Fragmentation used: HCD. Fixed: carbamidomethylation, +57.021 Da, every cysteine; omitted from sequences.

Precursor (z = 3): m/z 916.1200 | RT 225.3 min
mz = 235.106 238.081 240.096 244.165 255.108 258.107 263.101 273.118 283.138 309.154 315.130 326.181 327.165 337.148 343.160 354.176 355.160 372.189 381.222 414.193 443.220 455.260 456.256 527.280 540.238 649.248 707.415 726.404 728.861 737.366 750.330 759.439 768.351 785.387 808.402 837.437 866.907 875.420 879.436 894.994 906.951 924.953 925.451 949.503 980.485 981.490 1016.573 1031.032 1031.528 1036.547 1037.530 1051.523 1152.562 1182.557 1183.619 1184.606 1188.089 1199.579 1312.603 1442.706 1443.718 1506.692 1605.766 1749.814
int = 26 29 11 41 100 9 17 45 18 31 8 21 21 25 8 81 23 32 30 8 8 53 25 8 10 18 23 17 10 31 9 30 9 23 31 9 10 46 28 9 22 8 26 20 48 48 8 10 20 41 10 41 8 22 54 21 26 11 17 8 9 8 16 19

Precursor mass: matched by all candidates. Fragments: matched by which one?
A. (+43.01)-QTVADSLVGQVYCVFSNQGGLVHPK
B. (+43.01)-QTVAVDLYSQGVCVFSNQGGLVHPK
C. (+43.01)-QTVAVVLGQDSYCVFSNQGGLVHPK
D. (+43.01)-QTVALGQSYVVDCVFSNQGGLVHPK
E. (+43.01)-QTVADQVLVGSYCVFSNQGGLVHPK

E

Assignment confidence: 0.99
Explained peaks: 235.106: int. FS; 244.165: y2; 255.108: b2-H2O; 273.118: b2; 315.130: int. ADQ; 343.160: int. DQV; 354.176: b3-H2O; 355.160: b3-NH3; 372.189: b3; 381.222: y3; 414.193: int. VADQ; 443.220: b4; 540.238: b5-H2O; 707.415: y7; 768.351: b7-NH3; 785.387: b7; 866.907: y16-NH3^2+; 875.420: y16^2+; 924.953: y17^2+; 949.503: y9; 980.485: b9-NH3; 981.490: y18^2+; 1031.032: y19^2+; 1031.528: y19^2+ M+1; 1036.547: y10; 1037.530: b10-NH3; 1152.562: y21^2+; 1183.619: y11; 1188.089: y22^2+; 1442.706: y13; 1443.718: y13 M+1; 1605.766: y14; 1749.814: y16